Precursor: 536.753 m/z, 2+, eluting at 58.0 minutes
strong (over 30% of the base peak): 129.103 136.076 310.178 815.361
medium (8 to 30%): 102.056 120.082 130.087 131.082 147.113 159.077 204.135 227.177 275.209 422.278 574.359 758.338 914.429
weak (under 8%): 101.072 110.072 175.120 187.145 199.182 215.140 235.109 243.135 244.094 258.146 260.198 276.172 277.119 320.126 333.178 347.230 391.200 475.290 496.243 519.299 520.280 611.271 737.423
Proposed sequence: SAVGFDYQ[+0.9840]GK, probability 0.99
Mods: deamidation on Q8 | Cleavages seen: 8 of 9 | Source protein: Src substrate cortactin (CTTN, Q14247) | Position in protein: 172-181 | Protein's organism: Homo sapiens | Measured neutral mass: 1071.491 Da | Order taken from the database: S1-A2
Peak annotations:
120.082: Imm-F
129.103: y1-H2O
130.087: y1-NH3
131.082: a2
136.076: Imm-Y
147.113: y1
159.077: b2
204.135: y2
258.146: b3
320.126: GFD internal
333.178: y3
496.243: y4
611.271: y5
758.338: y6
815.361: y7
914.429: y8

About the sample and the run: Sample origin: Homo sapiens. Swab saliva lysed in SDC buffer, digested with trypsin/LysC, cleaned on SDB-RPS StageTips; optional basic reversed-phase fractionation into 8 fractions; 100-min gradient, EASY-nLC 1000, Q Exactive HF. Cleaved with trypsin. These are HCD spectra.